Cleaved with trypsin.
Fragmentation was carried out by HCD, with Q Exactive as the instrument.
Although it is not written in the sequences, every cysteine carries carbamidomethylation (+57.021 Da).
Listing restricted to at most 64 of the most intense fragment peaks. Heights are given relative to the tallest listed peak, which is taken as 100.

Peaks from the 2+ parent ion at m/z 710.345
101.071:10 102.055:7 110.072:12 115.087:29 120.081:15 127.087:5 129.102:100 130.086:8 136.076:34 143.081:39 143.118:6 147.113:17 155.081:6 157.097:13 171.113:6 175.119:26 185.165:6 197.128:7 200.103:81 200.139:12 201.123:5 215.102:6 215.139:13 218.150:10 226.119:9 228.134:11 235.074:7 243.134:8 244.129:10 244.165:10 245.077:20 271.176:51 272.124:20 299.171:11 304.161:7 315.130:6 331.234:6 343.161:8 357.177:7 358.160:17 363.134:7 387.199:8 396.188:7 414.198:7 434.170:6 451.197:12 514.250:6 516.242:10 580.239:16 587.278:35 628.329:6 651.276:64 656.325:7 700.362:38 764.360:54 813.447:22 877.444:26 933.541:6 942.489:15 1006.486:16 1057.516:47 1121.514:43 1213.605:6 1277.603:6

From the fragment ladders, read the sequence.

The neutral mass is 1418.675 Da for the 2+ precursor at m/z 710.345.

Beginning at water plus a proton (19.018), read the y ions from the C-terminus:
y1 175.119: +156.101 = R
y2 304.161: +129.042 = possibly E
y3 451.197: +147.036 = M(+15.99)
y4 580.239: +129.042 = E
y5 651.276: +71.037 = A
y6 764.360: +113.084 = L/I
y7 877.444: +113.084 = L/I
y8 1006.486: +129.042 = E
y9 1121.514: +115.028 = D
y(n) 1277.603: +156.089 = a gap that could be R, or G + V
How far from the last y ion to MH+? 142.08 = possibly A + A

b ions: N-terminus first, starting mass one proton (1.007):
b2 143.081: +142.074 = possibly A + A
b3 200.103: +57.022 = G
b4 299.171: +99.068 = V
b5 414.198: +115.027 = D
b7 656.325: +242.127 = a gap that could be E + L/I, or K + N

Sequence with mass gaps: {142.074}GVDELLAEM(+15.99){129.042}R. Mass does not tell L from I, so L stands for either.

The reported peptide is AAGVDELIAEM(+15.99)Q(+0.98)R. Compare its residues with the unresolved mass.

AA weighs 142.074, for the gap of 142.074.
Q(+0.98) weighs 129.043, for the gap of 129.042.
Its calculated mass is 1418.671 Da, and the precursor gives 1418.675.

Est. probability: 0.99
Annotated peaks: 102.055 is imm. E, 115.087 is a2, 143.081 is b2, 175.119 is y1, 200.103 is b3, 228.134 is int AGV, 271.176 is a4, 272.124 is int GVD, 299.171 is b4, 304.161 is y2, 343.161 is int AGVD, 358.160 is int DEL, 387.199 is y3-64, 396.188 is b5-18, 414.198 is b5, 434.170 is y3-17, 451.197 is y3, 516.242 is y4-64, 580.239 is y4, 587.278 is y5-64, 628.329 is a7, 651.276 is y5, 656.325 is b7, 700.362 is y6-64, 764.360 is y6, 813.447 is y7-64, 877.444 is y7, 942.489 is y8-64, 1006.486 is y8, 1057.516 is y9-64, 1121.514 is y9, 1213.605 is y11-64, 1277.603 is y11